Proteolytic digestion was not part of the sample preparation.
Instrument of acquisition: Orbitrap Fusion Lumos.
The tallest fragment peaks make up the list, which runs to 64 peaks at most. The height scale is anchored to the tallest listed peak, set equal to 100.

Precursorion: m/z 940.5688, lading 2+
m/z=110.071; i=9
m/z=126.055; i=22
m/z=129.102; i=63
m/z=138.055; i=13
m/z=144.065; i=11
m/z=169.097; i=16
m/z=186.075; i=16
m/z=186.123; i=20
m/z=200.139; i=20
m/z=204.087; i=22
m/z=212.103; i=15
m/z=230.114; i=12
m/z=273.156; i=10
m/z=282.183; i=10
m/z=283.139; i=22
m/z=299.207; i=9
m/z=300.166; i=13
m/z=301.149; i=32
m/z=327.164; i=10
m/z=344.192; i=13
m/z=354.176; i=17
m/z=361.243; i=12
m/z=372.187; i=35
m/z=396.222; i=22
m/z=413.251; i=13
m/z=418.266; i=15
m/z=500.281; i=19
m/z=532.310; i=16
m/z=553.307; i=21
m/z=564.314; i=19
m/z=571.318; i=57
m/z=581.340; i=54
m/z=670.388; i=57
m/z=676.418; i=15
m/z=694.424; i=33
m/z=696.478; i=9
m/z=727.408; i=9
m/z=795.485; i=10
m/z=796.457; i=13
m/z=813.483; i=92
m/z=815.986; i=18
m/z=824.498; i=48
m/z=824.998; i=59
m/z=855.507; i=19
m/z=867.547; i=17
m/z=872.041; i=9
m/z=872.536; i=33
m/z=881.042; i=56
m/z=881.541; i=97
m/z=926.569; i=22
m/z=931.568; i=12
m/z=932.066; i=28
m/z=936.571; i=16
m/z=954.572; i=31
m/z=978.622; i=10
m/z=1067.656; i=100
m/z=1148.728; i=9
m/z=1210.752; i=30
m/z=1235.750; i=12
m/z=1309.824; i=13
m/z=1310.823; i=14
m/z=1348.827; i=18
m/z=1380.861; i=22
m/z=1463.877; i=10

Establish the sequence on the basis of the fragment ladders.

Precursor at m/z 940.5688 and 2+, hence neutral mass 1879.123 Da.

y ions: C-terminus first, starting mass water plus a proton (19.018):
y ion 361.243: +342.225 = a stretch that the mass alone does not identify
y ion 418.266: +57.023 = G
y ion 532.310: +114.044 = N
y ion 813.483: +281.173 = a stretch that the mass alone does not identify
y ion 926.569: +113.086 = L/I
y ion 1210.752: +284.183 = maybe K + R; order not shown
y ion 1309.824: +99.072 = V
y ion 1380.861: +71.037 = A
Beyond the last y ion, up to the whole peptide (MH+): 499.27 = a stretch that the mass alone does not identify

We read the b series from the N-terminus, starting from a proton (1.007):
b ion 230.114: +229.107 = maybe Q + T; order not shown
b ion 301.149: +71.035 = A
b ion 372.187: +71.038 = A
b ion 500.281: +128.094 = K
b ion 571.318: +71.037 = A
b ion 670.388: +99.070 = V
b ion 727.408: +57.020 = G
b ion 855.507: +128.099 = K
b ion 954.572: +99.065 = V
b ion 1067.656: +113.084 = L/I
b ion 1235.750: +168.094 = maybe A + P; order not shown
b ion 1348.827: +113.077 = L/I

Sequence with mass gaps: (229.107 Da)AAKAVGKVL(168.094 Da)LNG(342.225 Da). I and L are not distinguished.

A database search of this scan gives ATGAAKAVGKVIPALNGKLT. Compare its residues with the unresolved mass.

Gap 229.107 -> ATG (229.106)
Gap 168.094 -> PA (168.090)
Gap 342.225 -> KLT (342.227)
The whole peptide comes to 1879.125 Da, against 1879.123 measured.

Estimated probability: 99%
Ions assigned: 1067.656: b12; 881.541: b19++ iso1; 813.483: y8; 824.998: b18++ iso1; 571.318: b7; 670.388: b8; 881.042: b19++; 581.340: int(PALNGK); 824.498: b18++; 372.187: b5; 872.536: b19-NH3++; 301.149: b4; 954.572: b11; 1210.752: y12; 932.066: p-NH3++; 283.139: b4-H2O; 1380.861: y14; 396.222: int(PALN); 926.569: y9; 553.307: b7-H2O; 200.139: int(AK); 186.123: int(GK); 500.281: b6; 855.507: b10; 1348.827: b15; 815.986: b18-NH3++; 354.176: b5-H2O; 532.310: y5; 936.571: b11-H2O; 169.097: int(PA); 212.103: b3-H2O; 418.266: y4; 1310.823: y13 iso1; 300.166: int(NGK); 344.192: a5; 1309.824: y13; 796.457: y8-NH3; 413.251: int(LNGK); 931.568: p-H2O++; 230.114: b3; 1235.750: b14; 361.243: y3; 282.183: int(IPA); 273.156: a4; 727.408: b9; 872.041: b19-H2O++; 299.207: int(KAV)